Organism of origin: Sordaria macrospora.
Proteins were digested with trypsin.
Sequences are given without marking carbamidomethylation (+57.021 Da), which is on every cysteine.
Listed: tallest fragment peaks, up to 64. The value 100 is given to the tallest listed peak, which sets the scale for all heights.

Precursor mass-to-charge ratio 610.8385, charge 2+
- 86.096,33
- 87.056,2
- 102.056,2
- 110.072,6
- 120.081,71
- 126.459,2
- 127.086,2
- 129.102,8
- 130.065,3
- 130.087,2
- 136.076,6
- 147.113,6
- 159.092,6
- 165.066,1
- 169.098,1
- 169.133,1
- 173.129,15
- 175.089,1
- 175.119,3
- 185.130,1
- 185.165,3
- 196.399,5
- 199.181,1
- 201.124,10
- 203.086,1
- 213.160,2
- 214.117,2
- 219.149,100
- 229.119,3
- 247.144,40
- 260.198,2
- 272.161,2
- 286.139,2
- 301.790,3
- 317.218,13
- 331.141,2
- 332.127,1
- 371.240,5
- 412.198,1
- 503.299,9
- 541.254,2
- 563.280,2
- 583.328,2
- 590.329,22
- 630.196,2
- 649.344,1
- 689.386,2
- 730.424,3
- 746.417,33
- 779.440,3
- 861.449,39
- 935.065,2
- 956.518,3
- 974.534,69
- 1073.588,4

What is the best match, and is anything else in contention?
FVLN(deam)GVSWGLK - confident

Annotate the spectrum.
86.096 -> L/I immonium, 120.081 -> F immonium, 129.102 -> y1-H2O, 130.087 -> y1-NH3, 147.113 -> y1, 159.092 -> W immonium, 185.165 -> internal-VL-CO, 201.124 -> internal-LN(deam)-CO, 213.160 -> internal-VL, 219.149 -> a2, 229.119 -> internal-LN(deam), 247.144 -> b2, 260.198 -> y2, 286.139 -> internal-LN(deam)G, 317.218 -> y3, 331.141 -> internal-SWG, 503.299 -> y4, 590.329 -> y5, 746.417 -> y7, 861.449 -> y8, 956.518 -> y9-H2O, 974.534 -> y9